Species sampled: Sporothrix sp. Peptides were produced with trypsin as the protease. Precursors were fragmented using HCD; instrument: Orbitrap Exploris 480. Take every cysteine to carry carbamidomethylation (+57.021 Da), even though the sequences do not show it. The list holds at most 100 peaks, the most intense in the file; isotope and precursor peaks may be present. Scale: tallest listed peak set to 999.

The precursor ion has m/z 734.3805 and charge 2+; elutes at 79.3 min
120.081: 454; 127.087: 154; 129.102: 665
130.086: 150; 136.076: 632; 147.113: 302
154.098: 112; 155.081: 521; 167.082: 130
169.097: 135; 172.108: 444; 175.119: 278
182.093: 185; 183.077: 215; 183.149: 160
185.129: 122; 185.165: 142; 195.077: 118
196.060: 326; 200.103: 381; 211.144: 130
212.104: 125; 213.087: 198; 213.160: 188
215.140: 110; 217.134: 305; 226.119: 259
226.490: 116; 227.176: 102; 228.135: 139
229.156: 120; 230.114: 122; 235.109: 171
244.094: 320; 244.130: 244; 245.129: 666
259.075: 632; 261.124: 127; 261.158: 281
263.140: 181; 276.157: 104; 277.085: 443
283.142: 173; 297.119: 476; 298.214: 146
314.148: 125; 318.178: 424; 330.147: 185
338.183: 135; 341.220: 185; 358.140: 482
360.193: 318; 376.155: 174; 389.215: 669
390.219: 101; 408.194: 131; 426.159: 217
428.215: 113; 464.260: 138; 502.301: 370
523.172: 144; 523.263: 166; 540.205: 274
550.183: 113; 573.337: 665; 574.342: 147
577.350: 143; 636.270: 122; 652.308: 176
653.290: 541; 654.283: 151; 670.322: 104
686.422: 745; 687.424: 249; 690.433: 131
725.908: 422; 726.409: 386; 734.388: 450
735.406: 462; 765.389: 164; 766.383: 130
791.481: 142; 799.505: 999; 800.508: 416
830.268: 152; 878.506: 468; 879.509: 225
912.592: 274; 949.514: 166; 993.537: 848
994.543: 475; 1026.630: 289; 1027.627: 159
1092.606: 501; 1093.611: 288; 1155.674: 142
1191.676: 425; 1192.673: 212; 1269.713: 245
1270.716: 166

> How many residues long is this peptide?
Residues: 13.

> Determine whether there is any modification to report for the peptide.
Yes, it bears oxidation on M2.

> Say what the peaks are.
175.119 [y1 +R] | 464.260 [y4 +FAA] | 577.350 [y5 +L] | 690.433 [y6 +L] | 791.481 [y7 +T] | 878.506 [y8 +S] | 993.537 [y9 +D] | 1092.606 [y10 +V] | 1191.676 [y11 +V] | 277.085 [b2 +EM[Oxidation]] | 376.155 [b3 +V] | 213.087 [b2-CH4SO] | 259.075 [b2-H2O] | 358.140 [b3-H2O] | 120.081 [Imm-F] | 879.509 [y8 isotope] | 994.543 [y9 isotope] | 1093.611 [y10 isotope] | 1192.673 [y11 isotope]

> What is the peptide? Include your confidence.
1. EM[Oxidation]VVDSTLLFAAR (very strong, 99%)
Looks chimeric with: QANENIIIALAGNK (2+), giving 147.113 [y1] | 200.103 [b2] | 261.158 [y2] | 314.148 [b3] | 318.178 [y3] | 389.215 [y4] | 502.301 [y5] | 573.337 [y6] | 686.422 [y7] | 799.505 [y8] | 912.592 [y9] | 1026.630 [y10] | 1155.674 [y11] | 1269.713 [y12]